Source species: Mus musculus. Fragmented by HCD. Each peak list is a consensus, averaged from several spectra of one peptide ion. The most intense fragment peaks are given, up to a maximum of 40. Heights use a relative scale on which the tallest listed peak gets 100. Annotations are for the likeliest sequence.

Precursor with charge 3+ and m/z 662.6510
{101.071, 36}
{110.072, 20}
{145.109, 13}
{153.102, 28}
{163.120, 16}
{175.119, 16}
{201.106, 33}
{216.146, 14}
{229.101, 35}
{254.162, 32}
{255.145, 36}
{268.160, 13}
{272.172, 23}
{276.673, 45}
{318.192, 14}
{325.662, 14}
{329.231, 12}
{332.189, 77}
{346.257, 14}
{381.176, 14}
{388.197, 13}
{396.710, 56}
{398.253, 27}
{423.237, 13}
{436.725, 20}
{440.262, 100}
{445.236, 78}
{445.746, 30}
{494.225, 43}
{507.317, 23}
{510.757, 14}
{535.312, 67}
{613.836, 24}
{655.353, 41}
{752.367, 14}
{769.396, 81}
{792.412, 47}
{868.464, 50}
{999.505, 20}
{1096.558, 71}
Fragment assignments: y4 440.262; y7 769.396; b7-H3PO4²⁺ 445.236; b5-H3PO4²⁺ 332.189; y10 1096.558; b4-H3PO4 535.312; b6-H3PO4²⁺ 396.710; y8 868.464; b6-H3PO4 792.412; b7²⁺ 494.225; y6 655.353; immonium Q 101.071; y2-NH3 255.145; int. PM 229.101; int. PM-CO 201.106; y2-H2O 254.162; b7-H3PO4²⁺ iso1 445.746; b3-H3PO4 398.253; y2 272.172; y9 999.505; immonium H 110.072; y1 175.119; b5²⁺ 381.176; b8-H3PO4²⁺ 510.757; y7-NH3 752.367; b1 216.146; y4-NH3 423.237; tag ion 145.109; b4-H3PO4²⁺ 268.160; b2 329.231
Likeliest peptide: [+144.1021]-ALS[+79.9663]HQEPMVNSQPAPR (confidence 99%)
Mods: an iTRAQ 4-plex tag on the N-terminus and phosphorylation on S3 | Calculated monoisotopic mass: 1984.9312 Da | Bond coverage: 11 of 15 | Source protein: RAS protein activator like-3 (Rasal3, Q8C2K5) | Protein's organism: Mus musculus | Order taken from the database: S3-Q5, S11-Q12, P13-A14